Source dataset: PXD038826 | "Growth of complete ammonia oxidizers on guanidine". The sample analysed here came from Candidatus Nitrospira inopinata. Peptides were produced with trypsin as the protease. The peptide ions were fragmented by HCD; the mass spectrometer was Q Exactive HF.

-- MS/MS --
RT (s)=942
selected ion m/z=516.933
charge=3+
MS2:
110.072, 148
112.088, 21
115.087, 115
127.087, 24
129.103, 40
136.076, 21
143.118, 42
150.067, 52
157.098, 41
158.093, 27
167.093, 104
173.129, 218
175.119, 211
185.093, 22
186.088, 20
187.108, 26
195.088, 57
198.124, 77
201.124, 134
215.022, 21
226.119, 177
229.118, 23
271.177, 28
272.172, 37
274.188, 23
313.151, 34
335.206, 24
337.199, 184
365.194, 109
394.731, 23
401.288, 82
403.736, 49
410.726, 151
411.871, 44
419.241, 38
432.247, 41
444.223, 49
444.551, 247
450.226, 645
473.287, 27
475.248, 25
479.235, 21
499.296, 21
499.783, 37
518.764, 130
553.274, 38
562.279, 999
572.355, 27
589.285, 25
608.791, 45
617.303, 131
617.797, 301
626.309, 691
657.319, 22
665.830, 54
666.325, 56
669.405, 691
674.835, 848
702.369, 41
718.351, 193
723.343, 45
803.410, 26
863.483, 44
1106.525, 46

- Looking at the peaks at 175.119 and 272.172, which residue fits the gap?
  The gap equals 97.053 and corresponds to proline (P), which has a residue mass of 97.053.

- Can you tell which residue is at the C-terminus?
  R (arginine).

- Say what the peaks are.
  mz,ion
175.119,y1+
272.172,y2+
419.241,y3+
410.726,y7++
475.248,y8++
518.764,y9++
562.279,y10++
626.309,y11++
674.835,y12++
450.226,y12+++
718.351,y13++
479.235,y13+++
201.124,b2+
158.093,y1-NH3+
702.369,y6-NH3+
803.410,y7-NH3+
1106.525,y10-NH3+
553.274,y10-H2O++
617.303,y11-H2O++
617.797,y11-NH3++
665.830,y12-H2O++
666.325,y12-NH3++
173.129,a2+
157.098,int(SP-CO)
185.093,int(SP)
198.124,int(PQ-CO)
226.119,int(PQ)
313.151,int(SPQ)
112.088,imm(R-NH3)

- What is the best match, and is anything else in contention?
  {"ISPQSSETGSRFPR": "secure, 99%"}